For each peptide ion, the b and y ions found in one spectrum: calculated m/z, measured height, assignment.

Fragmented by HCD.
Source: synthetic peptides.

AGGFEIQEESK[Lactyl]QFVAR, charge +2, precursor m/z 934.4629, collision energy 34
129.066 7 b(2)
175.119 100 y(1)
186.087 18 b(3)
246.156 24 y(2)
333.156 15 b(4)
462.198 23 b(5)
492.293 16 y(4)
575.282 8 b(6)
620.352 16 y(5)
907.500 16 y(7)
1036.542 26 y(8)
1165.585 41 y(9)
1293.643 41 y(10)
1406.727 15 y(11)

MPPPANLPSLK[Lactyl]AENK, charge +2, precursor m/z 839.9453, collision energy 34
147.113 49 y(1)
229.101 24 b(2)
261.156 24 y(2)
326.153 47 b(3)
390.198 8 y(3)
461.235 21 y(4)
494.243 2 b(5)
661.352 13 y(5)
677.372 10 y(12)++
721.370 4 b(7)
725.899 78 y(13)++
774.425 32 y(14)++
774.436 32 y(6)
818.423 13 b(8)
861.468 4 y(7)
958.520 77 y(8)
1018.539 3 b(10)
1071.604 15 y(9)
1185.647 9 y(10)
1256.684 13 y(11)
1289.692 5 b(12)
1353.737 39 y(12)
1450.790 100 y(13)

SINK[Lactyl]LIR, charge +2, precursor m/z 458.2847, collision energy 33
175.119 19 y(1)
201.123 9 b(2)
258.145 1 b(4)++
288.203 11 y(2)
301.205 1 y(4)++
315.166 13 b(3)
358.227 1 y(5)++
401.287 15 y(3)
414.769 1 y(6)++
515.282 2 b(4)
601.403 16 y(4)
628.366 1 b(5)
715.446 100 y(5)
828.530 1 y(6)

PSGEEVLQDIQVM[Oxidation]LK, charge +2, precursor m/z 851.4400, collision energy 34
147.113 57 y(1)
185.092 37 b(2)
242.114 37 b(3)
260.197 38 y(2)
371.156 100 b(4)
407.232 70 y(3)
500.199 94 b(5)
506.301 42 y(4)
599.267 97 b(6)
634.359 29 y(5)
666.366 23 y(11)++
712.351 18 b(7)
747.443 33 y(6)
840.410 58 b(8)
862.470 49 y(7)
955.437 49 b(9)
990.529 75 y(8)
1103.613 83 y(9)
1196.579 22 b(11)
1202.681 32 y(10)
1331.724 28 y(11)
1604.820 19 y(14)